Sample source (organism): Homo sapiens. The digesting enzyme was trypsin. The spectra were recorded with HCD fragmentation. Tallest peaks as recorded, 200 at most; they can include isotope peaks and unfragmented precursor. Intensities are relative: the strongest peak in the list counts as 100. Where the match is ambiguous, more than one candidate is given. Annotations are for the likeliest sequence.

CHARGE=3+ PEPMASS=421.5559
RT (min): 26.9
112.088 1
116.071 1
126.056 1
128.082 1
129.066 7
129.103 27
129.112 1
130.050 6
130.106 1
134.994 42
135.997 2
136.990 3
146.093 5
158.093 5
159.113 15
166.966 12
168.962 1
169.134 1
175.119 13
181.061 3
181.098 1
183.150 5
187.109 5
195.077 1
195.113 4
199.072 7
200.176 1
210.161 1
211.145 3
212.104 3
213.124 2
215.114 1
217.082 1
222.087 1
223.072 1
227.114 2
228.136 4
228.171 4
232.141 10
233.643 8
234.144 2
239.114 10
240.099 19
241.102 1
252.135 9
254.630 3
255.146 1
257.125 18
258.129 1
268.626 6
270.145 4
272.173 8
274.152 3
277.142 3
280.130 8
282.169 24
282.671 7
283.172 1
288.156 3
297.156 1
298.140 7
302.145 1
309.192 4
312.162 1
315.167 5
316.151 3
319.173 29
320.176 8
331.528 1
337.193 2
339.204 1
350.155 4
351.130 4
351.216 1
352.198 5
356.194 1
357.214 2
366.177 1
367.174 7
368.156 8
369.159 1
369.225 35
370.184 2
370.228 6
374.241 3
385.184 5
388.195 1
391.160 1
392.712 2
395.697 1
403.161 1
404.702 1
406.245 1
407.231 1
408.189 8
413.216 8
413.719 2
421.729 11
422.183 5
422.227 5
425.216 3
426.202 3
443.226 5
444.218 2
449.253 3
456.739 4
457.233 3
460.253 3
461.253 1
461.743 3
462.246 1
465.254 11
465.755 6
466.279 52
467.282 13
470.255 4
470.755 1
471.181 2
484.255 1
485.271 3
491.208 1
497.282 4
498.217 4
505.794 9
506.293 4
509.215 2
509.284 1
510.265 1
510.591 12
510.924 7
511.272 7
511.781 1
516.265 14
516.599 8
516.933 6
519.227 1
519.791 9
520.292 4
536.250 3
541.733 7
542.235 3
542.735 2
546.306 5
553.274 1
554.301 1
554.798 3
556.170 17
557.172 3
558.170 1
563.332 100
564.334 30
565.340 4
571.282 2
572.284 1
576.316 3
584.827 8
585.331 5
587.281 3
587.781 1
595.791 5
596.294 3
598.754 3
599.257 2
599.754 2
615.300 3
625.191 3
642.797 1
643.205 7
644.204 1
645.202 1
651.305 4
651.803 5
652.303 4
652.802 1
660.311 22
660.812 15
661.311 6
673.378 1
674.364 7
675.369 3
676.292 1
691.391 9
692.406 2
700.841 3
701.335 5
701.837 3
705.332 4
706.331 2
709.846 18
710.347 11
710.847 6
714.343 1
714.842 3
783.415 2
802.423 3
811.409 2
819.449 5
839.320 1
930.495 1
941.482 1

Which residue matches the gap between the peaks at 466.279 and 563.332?
The gap is 97.053, which matches proline (P), residue mass 97.053.

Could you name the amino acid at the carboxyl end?
Arginine [R].

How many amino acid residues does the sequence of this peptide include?
11 residues.

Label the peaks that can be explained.
175.12 = y1, 272.17 = y2, 369.23 = y3, 466.28 = y4, 233.64 = y4++, 563.33 = y5, 282.17 = y5++, 691.39 = y6, 819.45 = y7, 130.05 = b1, 217.08 = b2, 316.15 = b3, 158.09 = y1-NH3, 255.15 = y2-NH3, 351.22 = y3-H2O, 352.20 = y3-NH3, 449.25 = y4-NH3, 546.31 = y5-NH3, 674.36 = y6-NH3, 802.42 = y7-NH3, 199.07 = b2-H2O, 298.14 = b3-H2O, 426.20 = b4-H2O, 288.16 = a3, 297.16 = int SVQ-H2O, 315.17 = int SVQ, 356.19 = int VQQ, 385.18 = int QQQ, 443.23 = int SVQQ, 484.26 = int VQQQ, 112.09 = imm R-NH3, 129.11 = imm R, 234.14 = y4++ isotope, 282.67 = y5++ isotope, 283.17 = y5++ 2nd isotope, 370.23 = y3 isotope, 467.28 = y4 isotope, 564.33 = y5 isotope, 565.34 = y5 2nd isotope, 675.37 = y6-NH3 isotope

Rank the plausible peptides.
1. (ac)-SSVQQQPPPPR [very strong]

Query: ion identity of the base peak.
The ion y5 gives the peak at m/z 563.332; it corresponds to the last 5 residues (PPPPR), charge 1+.

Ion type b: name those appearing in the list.
b1, b2 and b3.

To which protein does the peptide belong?
Actin nucleation-promoting factor WASL (WASL, O00401), residues 2 to 12.

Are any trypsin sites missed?
Zero.